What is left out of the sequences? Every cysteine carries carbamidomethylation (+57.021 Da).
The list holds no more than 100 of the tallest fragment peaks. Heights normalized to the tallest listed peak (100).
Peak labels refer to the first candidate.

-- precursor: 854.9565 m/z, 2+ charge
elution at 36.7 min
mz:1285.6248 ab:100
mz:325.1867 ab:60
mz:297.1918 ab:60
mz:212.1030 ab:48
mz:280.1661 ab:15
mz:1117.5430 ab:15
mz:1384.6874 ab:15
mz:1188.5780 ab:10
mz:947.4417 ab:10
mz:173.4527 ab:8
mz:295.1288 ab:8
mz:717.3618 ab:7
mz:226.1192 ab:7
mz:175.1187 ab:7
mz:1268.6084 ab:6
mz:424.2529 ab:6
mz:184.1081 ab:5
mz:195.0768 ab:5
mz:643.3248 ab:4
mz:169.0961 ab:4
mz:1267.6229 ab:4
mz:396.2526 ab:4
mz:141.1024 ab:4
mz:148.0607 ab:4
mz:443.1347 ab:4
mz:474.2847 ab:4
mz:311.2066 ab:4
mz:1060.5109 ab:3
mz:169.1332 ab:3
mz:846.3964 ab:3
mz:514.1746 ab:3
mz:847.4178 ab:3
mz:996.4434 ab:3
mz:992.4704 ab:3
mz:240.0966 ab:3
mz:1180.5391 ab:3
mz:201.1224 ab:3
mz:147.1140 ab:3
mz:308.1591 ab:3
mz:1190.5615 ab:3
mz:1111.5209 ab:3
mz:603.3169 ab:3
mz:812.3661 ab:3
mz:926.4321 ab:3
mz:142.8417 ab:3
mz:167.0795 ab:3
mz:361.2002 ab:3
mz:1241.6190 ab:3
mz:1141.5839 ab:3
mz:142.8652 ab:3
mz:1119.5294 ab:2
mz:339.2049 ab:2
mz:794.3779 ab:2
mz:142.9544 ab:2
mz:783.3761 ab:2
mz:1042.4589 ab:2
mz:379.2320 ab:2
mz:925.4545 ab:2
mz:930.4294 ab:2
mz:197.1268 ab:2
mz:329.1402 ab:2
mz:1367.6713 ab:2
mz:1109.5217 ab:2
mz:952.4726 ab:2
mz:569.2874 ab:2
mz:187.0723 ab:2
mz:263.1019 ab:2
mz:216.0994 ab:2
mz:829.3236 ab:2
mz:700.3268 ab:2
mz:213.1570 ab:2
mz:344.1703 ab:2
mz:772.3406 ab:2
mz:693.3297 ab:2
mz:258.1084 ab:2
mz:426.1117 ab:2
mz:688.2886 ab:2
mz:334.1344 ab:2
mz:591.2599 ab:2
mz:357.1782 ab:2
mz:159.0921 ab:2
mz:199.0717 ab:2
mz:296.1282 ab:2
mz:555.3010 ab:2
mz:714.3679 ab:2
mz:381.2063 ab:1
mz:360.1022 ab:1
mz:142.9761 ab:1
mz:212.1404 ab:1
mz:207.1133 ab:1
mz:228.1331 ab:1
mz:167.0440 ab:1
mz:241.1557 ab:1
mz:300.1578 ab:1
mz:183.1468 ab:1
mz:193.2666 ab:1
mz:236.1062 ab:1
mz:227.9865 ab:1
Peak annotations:
ion	m/z
y1+ +R	175.1187
y2+ +W	361.2002
y3+ +L	474.2847
y4+ +E	603.3169
y5+ +N	717.3618
y6+ +E	846.3964
y7+ +T	947.4417
y9+ +GL	1117.5430
y10+ +A	1188.5780
y11+ +P	1285.6248
y11++	643.3248
y12+ +V	1384.6874
b2+ +(+26)-QG	212.1030
b3+ +I	325.1867
b4+ +V	424.2529
y2-NH3+	344.1703
y5-NH3+	700.3268
y7-NH3+	930.4294
y11-H2O+	1267.6229
y11-NH3+	1268.6084
y12-NH3+	1367.6713
b2-NH3+	195.0768
b3-NH3+	308.1591
a2+	184.1081
a3+	297.1918
internal PA-CO	141.1024
internal PA	169.0961
internal VP-CO	169.1332
internal VP	197.1268
internal IV	213.1570
internal PAGLTE	569.2874
immonium W	159.0921
Best candidate: (+26)-QGIVPAGLTENELWR 0.90
Mods: an acetaldehyde adduct on the N-terminus; Precursor error: +2.4 ppm; Explained intensity: 70%; Bonds covered: 12 of 14; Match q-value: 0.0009; Source protein: Sideroflexin-1 (Sfxn1, Q99JR1); Residues: 56-70; Taxon: Mus musculus; Residues the ladder does not order: Q1-G2, G7-L8

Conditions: The specimen is from Mus musculus. The study tests whether a peripheral nerve crush injury triggers dystonia-like movement in mice carrying the DYT-TOR1A knock-in mutation, compared with wild-type mice. Cortex, striatum and cerebellum from injured and naive animals were profiled by proteomics as part of a multi-omic analysis. Recorded for this sample: material: cerebral cortex; treatment: naive (no nerve injury); fraction: 5. Digestion was done with trypsin. The spectra come from Orbitrap Fusion, and fragmentation was by HCD.